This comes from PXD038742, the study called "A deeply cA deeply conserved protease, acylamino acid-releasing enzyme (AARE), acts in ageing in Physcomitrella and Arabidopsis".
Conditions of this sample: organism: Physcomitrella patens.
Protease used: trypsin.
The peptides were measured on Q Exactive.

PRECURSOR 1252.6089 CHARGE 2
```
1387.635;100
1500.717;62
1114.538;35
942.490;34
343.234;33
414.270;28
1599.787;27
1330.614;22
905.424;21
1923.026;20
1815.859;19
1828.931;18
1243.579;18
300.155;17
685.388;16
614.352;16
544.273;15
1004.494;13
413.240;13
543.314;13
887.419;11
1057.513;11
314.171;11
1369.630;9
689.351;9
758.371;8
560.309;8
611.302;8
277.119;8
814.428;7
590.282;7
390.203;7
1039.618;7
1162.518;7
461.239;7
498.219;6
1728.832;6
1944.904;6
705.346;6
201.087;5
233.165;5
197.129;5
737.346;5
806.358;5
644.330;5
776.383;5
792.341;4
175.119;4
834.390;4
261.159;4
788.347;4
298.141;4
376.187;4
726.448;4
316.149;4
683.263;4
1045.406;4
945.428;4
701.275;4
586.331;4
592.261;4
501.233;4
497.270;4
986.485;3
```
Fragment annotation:
| m/z | ion |
|---|---|
| 197.129 | internal-PV |
| 201.087 | internal-AE |
| 233.165 | internal-LF-CO |
| 261.159 | internal-LF |
| 277.119 | internal-FE |
| 298.141 | internal-EAP |
| 300.155 | b3+ |
| 314.171 | internal-AEL |
| 316.149 | internal-SEV |
| 343.234 | y3+ |
| 390.203 | internal-ELF |
| 413.240 | b4+ |
| 414.270 | y4+ |
| 461.239 | internal-AELF |
| 543.314 | y5+ |
| 560.309 | b5+ |
| 614.352 | y6+ |
| 685.388 | y7+ |
| 689.351 | b6+ |
| 758.371 | b7-H2O+ |
| 776.383 | b7+ |
| 814.428 | y8+ |
| 887.419 | b8-H2O+ |
| 905.424 | b8+ |
| 942.490 | y10+ |
| 986.485 | b9-H2O+ |
| 1004.494 | b9+ |
| 1057.513 | y11+ |
| 1114.538 | y12+ |
| 1243.579 | y13+ |
| 1330.614 | y14+ |
| 1369.630 | y15-H2O+ |
| 1387.635 | y15+ |
| 1500.717 | y16+ |
| 1599.787 | y17+ |
| 1728.832 | y18+ |
| 1815.859 | y19+ |
| 1944.904 | y20+ |
Ranking:
1. VAELFESEVLGSEGDGAEAAEAPVK	confident, 99%
Chemical formula: C108H170N26O42; Matched intensity: 79%; Bond coverage: 19 of 24; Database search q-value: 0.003; Measured neutral mass: 2503.203 Da; Cleavage: one end was not made by the enzyme; Stretches of unproven order: V1-E3, G16-A17, P23-K25